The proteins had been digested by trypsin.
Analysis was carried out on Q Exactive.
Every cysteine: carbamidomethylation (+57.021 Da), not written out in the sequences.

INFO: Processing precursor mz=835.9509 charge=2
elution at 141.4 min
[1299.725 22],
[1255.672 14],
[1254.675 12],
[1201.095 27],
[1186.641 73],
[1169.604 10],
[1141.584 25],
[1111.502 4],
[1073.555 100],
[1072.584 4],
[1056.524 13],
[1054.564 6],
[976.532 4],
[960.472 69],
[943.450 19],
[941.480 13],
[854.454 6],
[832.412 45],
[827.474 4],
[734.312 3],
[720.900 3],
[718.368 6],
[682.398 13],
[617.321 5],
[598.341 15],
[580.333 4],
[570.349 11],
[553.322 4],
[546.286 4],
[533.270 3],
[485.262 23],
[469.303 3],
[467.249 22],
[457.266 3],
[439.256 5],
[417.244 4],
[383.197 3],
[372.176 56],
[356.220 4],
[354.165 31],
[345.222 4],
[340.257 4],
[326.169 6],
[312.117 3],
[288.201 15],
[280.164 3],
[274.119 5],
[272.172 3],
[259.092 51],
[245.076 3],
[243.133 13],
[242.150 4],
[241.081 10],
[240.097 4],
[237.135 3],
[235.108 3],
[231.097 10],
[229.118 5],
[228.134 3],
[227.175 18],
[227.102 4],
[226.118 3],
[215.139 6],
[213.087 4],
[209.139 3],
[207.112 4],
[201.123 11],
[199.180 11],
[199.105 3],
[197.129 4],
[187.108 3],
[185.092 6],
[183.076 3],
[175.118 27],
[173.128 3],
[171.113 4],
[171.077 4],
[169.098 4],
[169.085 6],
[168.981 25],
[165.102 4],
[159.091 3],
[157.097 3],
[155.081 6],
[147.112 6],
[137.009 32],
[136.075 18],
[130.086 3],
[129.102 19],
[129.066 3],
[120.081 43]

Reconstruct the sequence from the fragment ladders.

Precursor neutral mass is 1669.887 Da (m/z 835.9509, charge state 2+).

From a start of water plus a proton (19.018), the y ions read from the C-terminal end:
y1 175.118: +156.100 = R
y2 288.201: +113.083 = L/I
y3 417.244: +129.043 = a mass that would fit E
y4 546.286: +129.042 = E
y5 617.321: +71.035 = A
y6 718.368: +101.047 = T
y7 832.412: +114.044 = N
y8 960.472: +128.060 = Q
y9 1073.555: +113.083 = L/I
y10 1186.641: +113.086 = L/I
y11 1299.725: +113.084 = L/I
Step from the last y ion to MH+: 371.17 = an unassigned stretch

We read the b series from the N-terminus, starting from a proton (1.007):
b2 259.092: +258.085 = a mass that would fit E + E
b3 372.176: +113.084 = L/I
b4 485.262: +113.086 = L/I
b5 598.341: +113.079 = L/I
b? 1054.564: +456.223 = an unassigned stretch

That gives (258.085 Da)LLLLQNTAE(129.043 Da)LR; these steps do not settle the rest. Any L could be I.

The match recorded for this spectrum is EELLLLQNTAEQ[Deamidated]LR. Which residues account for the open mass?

- EE: calculated 258.085, observed 258.085
- Q[Deamidated]: calculated 129.043, observed 129.043
Calculated mass 1669.889 Da; observed 1669.887 Da.

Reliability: 99%
Peak annotations: y1 (175.118) | internal-LL-CO (199.180) | internal-EL-CO (215.139) | internal-LL (227.175) | a2 (231.097) | b2-H2O (241.081) | internal-LQ (242.150) | internal-EL (243.133) | b2 (259.092) | y2 (288.201) | internal-LLL (340.257) | b3-H2O (354.165) | internal-ELL (356.220) | b3 (372.176) | y3 (417.244) | a4 (457.266) | b4-H2O (467.249) | internal-ELLL (469.303) | b4 (485.262) | y4 (546.286) | a5 (570.349) | b5-H2O (580.333) | b5 (598.341) | y5 (617.321) | y6 (718.368) | y7 (832.412) | y8-NH3 (943.450) | y8 (960.472) | b9 (1054.564) | y9-NH3 (1056.524) | y9 (1073.555) | y10-NH3 (1169.604) | y10 (1186.641) | y11 (1299.725)